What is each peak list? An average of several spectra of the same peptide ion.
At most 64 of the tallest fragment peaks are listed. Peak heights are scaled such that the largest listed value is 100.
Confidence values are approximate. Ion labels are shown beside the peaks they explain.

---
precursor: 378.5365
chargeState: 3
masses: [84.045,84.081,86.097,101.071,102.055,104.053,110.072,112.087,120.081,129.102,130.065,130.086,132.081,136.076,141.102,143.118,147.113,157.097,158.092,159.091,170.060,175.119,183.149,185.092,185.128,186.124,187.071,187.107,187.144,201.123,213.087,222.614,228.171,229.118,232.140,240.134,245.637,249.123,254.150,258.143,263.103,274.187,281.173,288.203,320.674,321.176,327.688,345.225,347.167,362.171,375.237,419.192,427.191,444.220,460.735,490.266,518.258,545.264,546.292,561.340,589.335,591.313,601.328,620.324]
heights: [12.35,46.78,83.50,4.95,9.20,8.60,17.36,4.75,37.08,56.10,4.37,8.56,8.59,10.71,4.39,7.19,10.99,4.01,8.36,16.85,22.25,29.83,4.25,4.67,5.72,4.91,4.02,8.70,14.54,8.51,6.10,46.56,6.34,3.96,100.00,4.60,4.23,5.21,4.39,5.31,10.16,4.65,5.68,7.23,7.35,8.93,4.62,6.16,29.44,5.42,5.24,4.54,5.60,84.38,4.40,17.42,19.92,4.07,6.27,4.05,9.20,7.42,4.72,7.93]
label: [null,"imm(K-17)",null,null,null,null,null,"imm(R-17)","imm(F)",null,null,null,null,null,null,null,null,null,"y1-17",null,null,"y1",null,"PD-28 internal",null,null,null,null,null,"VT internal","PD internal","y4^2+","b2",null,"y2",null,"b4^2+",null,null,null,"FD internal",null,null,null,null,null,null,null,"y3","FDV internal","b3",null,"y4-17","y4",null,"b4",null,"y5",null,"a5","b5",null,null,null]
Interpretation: VKFDVTPDGR
Conf.: 0.99
Formula: C50H80N14O16 | Calculated monoisotopic mass: 1132.5877 Da | Explained intensity: 51% | Cleavages seen: 8 of 9 | From protein: Protein TonB (tonB, P02929) | Taxon: Escherichia coli

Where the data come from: Species of origin: Escherichia coli. Ions fragmented via HCD.